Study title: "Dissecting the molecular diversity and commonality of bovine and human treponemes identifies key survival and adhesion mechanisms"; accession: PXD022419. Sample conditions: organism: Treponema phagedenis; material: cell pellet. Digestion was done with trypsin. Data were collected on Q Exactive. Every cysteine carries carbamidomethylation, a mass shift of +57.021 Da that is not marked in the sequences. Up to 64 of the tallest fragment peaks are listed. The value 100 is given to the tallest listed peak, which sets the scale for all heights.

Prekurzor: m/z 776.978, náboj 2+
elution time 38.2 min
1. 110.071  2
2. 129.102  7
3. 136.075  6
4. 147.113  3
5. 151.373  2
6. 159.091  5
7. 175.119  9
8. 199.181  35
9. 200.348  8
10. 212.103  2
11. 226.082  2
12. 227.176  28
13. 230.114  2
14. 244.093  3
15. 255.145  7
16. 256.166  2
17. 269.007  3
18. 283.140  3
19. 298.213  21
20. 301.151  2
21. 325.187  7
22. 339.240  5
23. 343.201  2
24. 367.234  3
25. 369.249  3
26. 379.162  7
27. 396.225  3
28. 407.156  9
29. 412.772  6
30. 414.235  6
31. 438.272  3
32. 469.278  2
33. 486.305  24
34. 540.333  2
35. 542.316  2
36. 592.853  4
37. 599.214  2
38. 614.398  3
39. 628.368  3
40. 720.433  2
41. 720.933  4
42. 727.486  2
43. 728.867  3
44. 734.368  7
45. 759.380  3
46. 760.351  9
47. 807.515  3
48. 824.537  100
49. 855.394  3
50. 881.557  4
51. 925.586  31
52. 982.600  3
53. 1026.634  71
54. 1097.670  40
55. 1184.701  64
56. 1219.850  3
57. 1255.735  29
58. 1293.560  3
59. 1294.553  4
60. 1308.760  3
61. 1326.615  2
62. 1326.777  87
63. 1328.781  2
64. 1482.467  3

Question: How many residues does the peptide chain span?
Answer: It has 15 residues.

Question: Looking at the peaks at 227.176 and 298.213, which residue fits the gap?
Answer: Delta = 71.037; match: alanine (A) (residue mass 71.037).

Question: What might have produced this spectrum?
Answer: IIAASATTPLKPTIR - 0.99

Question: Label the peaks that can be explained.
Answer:
y1: 175.119
y4: 486.305
y5: 614.398
y6: 727.486
y7: 824.537
y7^2: 412.772
y8: 925.586
y9: 1026.634
y10: 1097.670
y11: 1184.701
y11^2: 592.853
y12: 1255.735
y13: 1326.777
y14^2: 720.433
b2: 227.176
b3: 298.213
b4: 369.249
b7: 628.368
y4-17: 469.278
y7-17: 807.515
y10-18^2: 540.333
y13-18: 1308.760
b5-18: 438.272
a2: 199.181
int(AAS-18): 212.103
int(AAS): 230.114
int(IAA): 256.166
int(AASA): 301.151
int(PLK): 339.240
int(IAAS): 343.201

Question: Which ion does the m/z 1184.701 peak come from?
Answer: For m/z 1184.701, the assignment is y11: the last 11 residues (SATTPLKPTIR), charge 1+.

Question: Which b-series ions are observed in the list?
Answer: b2, b3, b4 and b7.

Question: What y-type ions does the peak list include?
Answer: y1, y4, y5, y6, y7, y8, y9, y10, y11, y12, y13 and y14.

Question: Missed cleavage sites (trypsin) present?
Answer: No site was missed.